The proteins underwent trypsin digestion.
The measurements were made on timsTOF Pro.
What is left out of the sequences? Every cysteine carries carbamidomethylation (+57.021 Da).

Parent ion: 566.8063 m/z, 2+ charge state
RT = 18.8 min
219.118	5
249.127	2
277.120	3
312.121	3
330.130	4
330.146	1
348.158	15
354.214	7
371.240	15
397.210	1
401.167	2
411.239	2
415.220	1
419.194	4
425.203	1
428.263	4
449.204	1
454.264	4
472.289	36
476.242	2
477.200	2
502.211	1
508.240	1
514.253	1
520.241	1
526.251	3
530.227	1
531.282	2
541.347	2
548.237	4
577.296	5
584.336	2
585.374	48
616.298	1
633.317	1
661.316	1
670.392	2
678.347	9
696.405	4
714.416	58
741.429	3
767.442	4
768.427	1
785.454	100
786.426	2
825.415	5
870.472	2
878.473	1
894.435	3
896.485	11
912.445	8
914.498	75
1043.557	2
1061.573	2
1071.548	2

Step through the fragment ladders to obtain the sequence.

From precursor m/z 566.8063 and charge 2+, the neutral mass comes to 1131.598 Da.

y fragments, read from the C-terminus, starting with one water and one proton (19.018):
y 371.240: +352.222 = a stretch of undetermined residues
y 472.289: +101.049 = T
y 585.374: +113.085 = L/I
y 714.416: +129.042 = E
y 785.454: +71.038 = A
y 914.498: +129.044 = E
y 1061.573: +147.075 = F
From the final y ion to the full peptide (MH+): 71.03 = A

b series, N-terminal end first, starting from the mass of a proton (1.007):
b 348.158: +347.151 = a stretch of undetermined residues
b 419.194: +71.036 = A
b 548.237: +129.043 = E
b 661.316: +113.079 = L/I

Reading, N- to C-terminus: AFEAELT<gap 352.222> (unresolved stretches are given as masses). L stands for leucine or isoleucine, which have the same mass.

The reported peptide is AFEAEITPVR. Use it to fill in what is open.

- PVR: calculated 352.222, observed 352.222
Its calculated mass is 1131.592 Da, and the precursor gives 1131.598.

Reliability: secure, 99%
What each peak is:
785.454: y7
914.498: y8
714.416: y6
585.374: y5
472.289: y4
348.158: b3
371.240: y3
896.485: y8-H2O
354.214: y3-NH3
548.237: b5
419.194: b4
696.405: y6-H2O
330.130: internal-EAE
767.442: y7-H2O
277.120: internal-FE
312.121: internal-EAE-H2O
477.200: internal-FEAE
1061.573: y9
531.282: y9(2+)
1043.557: y9-H2O
520.241: a5
530.227: b5-H2O
415.220: internal-AEIT
661.316: b6
768.427: y7-NH3
330.146: b3-H2O